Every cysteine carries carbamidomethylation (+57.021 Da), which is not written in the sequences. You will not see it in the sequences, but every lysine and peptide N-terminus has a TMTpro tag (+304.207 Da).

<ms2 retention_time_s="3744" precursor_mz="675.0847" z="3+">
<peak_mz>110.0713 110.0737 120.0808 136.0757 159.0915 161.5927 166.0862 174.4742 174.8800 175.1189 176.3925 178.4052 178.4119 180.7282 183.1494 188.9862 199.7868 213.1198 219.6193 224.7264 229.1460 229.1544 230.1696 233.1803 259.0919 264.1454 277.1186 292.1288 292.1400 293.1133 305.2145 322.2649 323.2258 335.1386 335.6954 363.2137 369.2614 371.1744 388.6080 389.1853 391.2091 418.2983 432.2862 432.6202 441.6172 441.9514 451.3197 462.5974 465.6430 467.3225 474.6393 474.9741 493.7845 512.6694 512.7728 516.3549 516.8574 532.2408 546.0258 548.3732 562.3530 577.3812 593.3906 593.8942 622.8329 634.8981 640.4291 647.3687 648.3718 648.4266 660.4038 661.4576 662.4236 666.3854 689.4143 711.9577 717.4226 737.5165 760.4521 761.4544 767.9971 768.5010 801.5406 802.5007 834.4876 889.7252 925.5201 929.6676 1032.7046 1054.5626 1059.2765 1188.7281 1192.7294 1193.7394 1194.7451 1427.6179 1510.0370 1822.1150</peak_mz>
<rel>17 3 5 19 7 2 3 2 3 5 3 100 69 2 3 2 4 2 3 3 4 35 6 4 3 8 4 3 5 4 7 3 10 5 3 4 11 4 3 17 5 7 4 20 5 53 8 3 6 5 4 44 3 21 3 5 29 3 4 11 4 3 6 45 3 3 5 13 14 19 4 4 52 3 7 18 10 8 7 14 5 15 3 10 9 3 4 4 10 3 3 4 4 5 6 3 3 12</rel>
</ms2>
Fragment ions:
m/z 229.1544: y2 +PL
m/z 389.1853: y3 +C
m/z 737.5165: b1 +K
m/z 369.2614: b1++
m/z 467.3225: b3++ +PV
m/z 1032.7046: b4 +V
m/z 516.8574: b4++
m/z 593.8942: b6++ +PG
m/z 662.4236: b7++ +H
m/z 711.9577: b8++ +V
m/z 768.5010: b9++ +L
m/z 371.1744: y3-H2O
m/z 292.1400: internal PGH
m/z 391.2091: internal VPGH
m/z 110.0713: immonium H
m/z 305.2145: tag ion
First choice: KPVVPGHVLVCPL (very strong, 99%)
Formula: C82[13C]14H161N19[15N]4O21S | Monoisotopic mass: 2022.2309 Da | Mass error: +0.7 ppm | Intensity explained: 29% | Bond coverage: 9 of 12 | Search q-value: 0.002 | Precursor neutral mass: 2022.232 Da | Order not fixed by the main ion series: P2-V3, P5-G6, P12-L13

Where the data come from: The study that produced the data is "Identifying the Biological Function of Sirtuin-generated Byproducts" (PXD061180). Organism(s): Homo sapiens. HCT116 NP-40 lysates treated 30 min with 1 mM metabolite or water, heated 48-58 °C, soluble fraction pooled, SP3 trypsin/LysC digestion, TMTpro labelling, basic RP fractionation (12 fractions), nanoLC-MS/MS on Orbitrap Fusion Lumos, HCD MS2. Sample details: strain: HCT116; material: cell lysate; extract: soluble fraction after 48-58 °C heat gradient; multiplexed treatments: water control, O-acetyl-ADP-ribose, ADP-ribose, nicotinamide, NAD, AMP (1 mM each). Proteolytic enzyme: trypsin. Recorded with HCD fragmentation (instrument: Orbitrap Fusion Lumos).